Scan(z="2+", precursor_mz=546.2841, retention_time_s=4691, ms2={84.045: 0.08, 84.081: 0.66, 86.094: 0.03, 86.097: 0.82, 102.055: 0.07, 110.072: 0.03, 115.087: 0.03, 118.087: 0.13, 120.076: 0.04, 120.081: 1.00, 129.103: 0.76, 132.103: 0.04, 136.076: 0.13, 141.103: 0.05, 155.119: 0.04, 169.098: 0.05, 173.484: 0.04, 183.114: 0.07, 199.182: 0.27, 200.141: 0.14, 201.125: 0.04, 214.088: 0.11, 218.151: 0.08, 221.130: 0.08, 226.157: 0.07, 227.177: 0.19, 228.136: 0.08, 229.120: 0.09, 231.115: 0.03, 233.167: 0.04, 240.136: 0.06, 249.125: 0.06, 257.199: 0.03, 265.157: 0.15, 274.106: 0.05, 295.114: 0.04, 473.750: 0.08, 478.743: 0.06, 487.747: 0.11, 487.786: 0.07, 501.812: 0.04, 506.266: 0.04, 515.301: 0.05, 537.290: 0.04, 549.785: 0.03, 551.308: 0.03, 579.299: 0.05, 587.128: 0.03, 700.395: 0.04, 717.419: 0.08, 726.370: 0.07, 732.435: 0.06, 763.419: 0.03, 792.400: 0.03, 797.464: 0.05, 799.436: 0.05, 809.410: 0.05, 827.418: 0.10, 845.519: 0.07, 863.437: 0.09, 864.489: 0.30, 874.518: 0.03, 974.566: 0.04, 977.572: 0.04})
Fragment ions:
| m/z | ion |
|---|---|
| 118.087 | y1 |
| 265.157 | y2 |
| 797.464 | y7 |
| 295.114 | b2 |
| 579.299 | b5 |
| 726.370 | b6 |
| 827.418 | b7 |
| 487.747 | b8^2+ |
| 231.115 | b2-CH4SO |
| 515.301 | b5-CH4SO |
| 763.419 | b7-CH4SO |
| 809.410 | b7-H2O |
| 478.743 | b8-H2O^2+ |
| 551.308 | a5 |
| 84.081 | K-NH3 immonium |
| 120.081 | F immonium |
Suggested sequence: FM[+15.9949]KGVFTFV
ID confidence: very high, 99%
Formula: C54H78N10O12S
Theoretical neutral mass: 1090.5521 Da
Precursor error: +1.4 ppm
Matched intensity: 35%
Source protein: Transmembrane protein 141 (TMEM141, Q96I45)
Position in protein: 31-39
Residues whose order the peaks leave open: F1-M2, K3-V5

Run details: Derived from Homo sapiens. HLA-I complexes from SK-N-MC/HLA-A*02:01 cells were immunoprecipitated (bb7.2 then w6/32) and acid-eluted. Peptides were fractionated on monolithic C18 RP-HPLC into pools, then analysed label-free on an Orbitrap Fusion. The sample: run type: fraction series; strain: SK-N-MC expressing HLA-A*02:01; material: cells; health: Ewing sarcoma; treatment: interferon gamma; dose: 100 IU/mL; time: 24 h; extract: HLA class I peptides (bb7.2 immunoprecipitation); fraction: 8. Which protease was used? None; the peptides were measured undigested. The instrument was Orbitrap Fusion, and the fragmentation method was HCD.